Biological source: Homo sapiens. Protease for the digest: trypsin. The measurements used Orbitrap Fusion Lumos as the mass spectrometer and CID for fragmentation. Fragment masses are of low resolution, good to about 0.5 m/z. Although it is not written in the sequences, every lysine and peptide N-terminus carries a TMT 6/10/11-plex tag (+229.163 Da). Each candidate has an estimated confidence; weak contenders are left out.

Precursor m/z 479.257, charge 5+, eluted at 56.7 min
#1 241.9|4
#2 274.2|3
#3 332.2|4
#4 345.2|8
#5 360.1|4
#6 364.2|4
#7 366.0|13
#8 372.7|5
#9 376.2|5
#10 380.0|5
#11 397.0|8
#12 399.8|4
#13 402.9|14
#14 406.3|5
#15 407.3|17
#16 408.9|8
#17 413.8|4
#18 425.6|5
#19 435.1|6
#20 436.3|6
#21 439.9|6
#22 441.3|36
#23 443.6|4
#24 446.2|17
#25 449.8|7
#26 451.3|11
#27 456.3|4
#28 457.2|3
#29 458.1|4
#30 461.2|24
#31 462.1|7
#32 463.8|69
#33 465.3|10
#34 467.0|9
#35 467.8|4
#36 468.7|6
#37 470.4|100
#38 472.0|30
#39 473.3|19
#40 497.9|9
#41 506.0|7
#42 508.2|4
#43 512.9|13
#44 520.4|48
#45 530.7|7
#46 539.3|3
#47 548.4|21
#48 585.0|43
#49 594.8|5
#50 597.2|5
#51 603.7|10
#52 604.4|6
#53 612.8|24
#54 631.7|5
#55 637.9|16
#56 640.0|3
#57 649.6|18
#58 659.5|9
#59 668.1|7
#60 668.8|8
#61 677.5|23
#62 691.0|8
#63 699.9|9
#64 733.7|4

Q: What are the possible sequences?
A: RPENSLLEETLHFDHAVR
Reliability: 99%
Not ruled out: nothing close

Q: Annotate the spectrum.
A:
m/z 274.2: y2+
m/z 345.2: y3+
m/z 597.2: y5+
m/z 441.3: y7++
m/z 497.9: y8++
m/z 548.4: y9++
m/z 612.8: y10++
m/z 677.5: y11++
m/z 407.3: b5++
m/z 463.8: b6++
m/z 520.4: b7++
m/z 585.0: b8++
m/z 649.6: b9++
m/z 699.9: b10++
m/z 465.3: y4-NH3+ or b2-H2O+

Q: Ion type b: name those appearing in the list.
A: b5, b6, b7, b8, b9 and b10.

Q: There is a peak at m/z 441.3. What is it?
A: Ion: y7++. m/z: 441.3. Corresponds to the last 7 residues (HFDHAVR), charge 2+.

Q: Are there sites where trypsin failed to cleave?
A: No missed cleavages.

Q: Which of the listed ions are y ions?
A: y2, y3, y5, y7, y8, y9, y10 and y11.